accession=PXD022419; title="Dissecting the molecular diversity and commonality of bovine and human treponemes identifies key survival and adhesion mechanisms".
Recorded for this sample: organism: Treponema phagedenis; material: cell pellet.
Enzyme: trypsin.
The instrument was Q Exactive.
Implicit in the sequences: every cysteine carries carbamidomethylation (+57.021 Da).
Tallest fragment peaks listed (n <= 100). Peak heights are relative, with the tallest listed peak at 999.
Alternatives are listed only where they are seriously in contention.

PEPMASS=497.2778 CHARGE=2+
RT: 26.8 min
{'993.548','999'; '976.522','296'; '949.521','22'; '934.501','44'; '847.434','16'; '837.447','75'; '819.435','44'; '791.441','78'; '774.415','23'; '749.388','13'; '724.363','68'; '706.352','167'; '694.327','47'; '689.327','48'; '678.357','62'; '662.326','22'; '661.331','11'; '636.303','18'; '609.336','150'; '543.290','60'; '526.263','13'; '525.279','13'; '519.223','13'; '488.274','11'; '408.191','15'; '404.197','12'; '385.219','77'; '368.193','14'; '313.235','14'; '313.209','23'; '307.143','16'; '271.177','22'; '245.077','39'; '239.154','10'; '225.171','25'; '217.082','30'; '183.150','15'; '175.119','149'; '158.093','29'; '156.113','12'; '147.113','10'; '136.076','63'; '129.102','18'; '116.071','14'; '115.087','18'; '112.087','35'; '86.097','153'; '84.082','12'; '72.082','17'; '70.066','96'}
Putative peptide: RLDGTYIR
Probability: 99%
Modifications: none
Monoisotopic mass: 992.5403 Da
Precursor mass error: +0.7 ppm
Cleavages seen: 6 of 7
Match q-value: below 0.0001
Protein match: Large ribosomal subunit protein uL14 (rplN, A0A0B7H2R9)
Measured neutral mass: 992.541 Da
Annotation:
* 993.548 = p
* 706.352 = b6
* 86.097 = immonium L/I
* 609.336 = y5
* 175.119 = y1
* 791.441 = a7
* 385.219 = b3
* 837.447 = y7
* 724.363 = y6
* 136.076 = immonium Y
* 678.357 = a6
* 543.290 = b5
* 689.327 = b6-NH3
* 819.435 = b7
* 112.087 = immonium R-NH3
* 158.093 = y1-NH3
* 271.177 = y2-NH3
* 368.193 = b3-NH3
* 525.279 = b5-H2O
* 526.263 = b5-NH3
* 488.274 = p-H2O^2